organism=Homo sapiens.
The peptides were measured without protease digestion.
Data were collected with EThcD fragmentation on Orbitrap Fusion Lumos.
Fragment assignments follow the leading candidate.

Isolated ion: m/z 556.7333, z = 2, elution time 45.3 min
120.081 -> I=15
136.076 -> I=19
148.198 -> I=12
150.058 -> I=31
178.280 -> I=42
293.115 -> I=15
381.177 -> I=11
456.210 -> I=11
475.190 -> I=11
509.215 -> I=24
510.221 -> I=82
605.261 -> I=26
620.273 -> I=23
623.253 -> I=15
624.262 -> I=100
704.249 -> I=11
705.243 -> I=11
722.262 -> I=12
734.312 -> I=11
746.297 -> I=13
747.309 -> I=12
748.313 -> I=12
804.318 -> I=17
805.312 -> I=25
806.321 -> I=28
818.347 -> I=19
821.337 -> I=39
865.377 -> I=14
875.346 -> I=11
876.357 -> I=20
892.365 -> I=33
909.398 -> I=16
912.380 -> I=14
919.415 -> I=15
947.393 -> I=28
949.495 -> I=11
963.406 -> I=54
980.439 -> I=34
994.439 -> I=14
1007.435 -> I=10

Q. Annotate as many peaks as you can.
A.
ion	m/z
y1 +M	150.06
y6	620.27
y8 +YE	912.38
b6	722.26
b7 +V	821.34
b8 +A	892.37
b9 +A	963.41
c3 +EAY	381.18
c4 +E	510.22
c5 +N	624.26
c8 +DVA	909.40
c9 +A	980.44
z6+H	605.26
b6-H2O	704.25
b6-NH3	705.24
b8-NH3	875.35
c4-H	509.22
c5-H	623.25
int(YE)	293.12
imm. Y	136.08

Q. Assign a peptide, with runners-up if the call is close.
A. EAYENDVAAM
Estimated probability: 99%